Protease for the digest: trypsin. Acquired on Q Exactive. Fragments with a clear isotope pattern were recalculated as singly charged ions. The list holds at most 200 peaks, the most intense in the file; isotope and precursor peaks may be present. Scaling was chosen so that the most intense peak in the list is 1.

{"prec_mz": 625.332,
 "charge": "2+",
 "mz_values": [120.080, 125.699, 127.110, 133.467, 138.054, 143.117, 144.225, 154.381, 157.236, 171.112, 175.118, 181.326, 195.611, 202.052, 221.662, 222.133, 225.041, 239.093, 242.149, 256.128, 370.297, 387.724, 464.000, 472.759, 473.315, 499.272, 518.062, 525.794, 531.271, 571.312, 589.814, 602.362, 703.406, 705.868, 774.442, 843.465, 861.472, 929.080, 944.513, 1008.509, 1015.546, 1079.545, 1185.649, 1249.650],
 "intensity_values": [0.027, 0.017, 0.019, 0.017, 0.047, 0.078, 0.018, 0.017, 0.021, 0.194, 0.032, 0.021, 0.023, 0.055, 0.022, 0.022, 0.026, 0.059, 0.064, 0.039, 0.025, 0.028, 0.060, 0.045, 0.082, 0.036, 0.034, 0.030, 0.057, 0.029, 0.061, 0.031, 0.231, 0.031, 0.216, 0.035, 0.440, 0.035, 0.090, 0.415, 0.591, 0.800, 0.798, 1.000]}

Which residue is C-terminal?
Arginine [R].

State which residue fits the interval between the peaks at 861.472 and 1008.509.
The gap comes to 147.037. The residue that fits is methionine (M) with oxidation, residue mass 147.035.

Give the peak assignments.
y1 175.118
y4 473.315
y5 602.362
y6 703.406
y7 774.442
y7^2+ 387.724
y8 861.472
y9 1008.509
y10 1079.545
y11^2+ 589.814
b2 171.112
b3 242.149
y8-H2O 843.465
y9-CH4SO 944.513
y10-CH4SO 1015.546
y10-H2O^2+ 531.271
a2 143.117
parent 1249.650

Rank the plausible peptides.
{"AVAM(ox)SATEGLKR": "99%"}

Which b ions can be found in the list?
b2 and b3.

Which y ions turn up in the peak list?
y1, y4, y5, y6, y7, y8, y9, y10 and y11.

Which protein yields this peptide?
ATP synthase subunit beta, chloroplastic (atpB, P19366), residues 76 to 87.

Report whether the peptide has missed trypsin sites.
Missed after K11; count 1.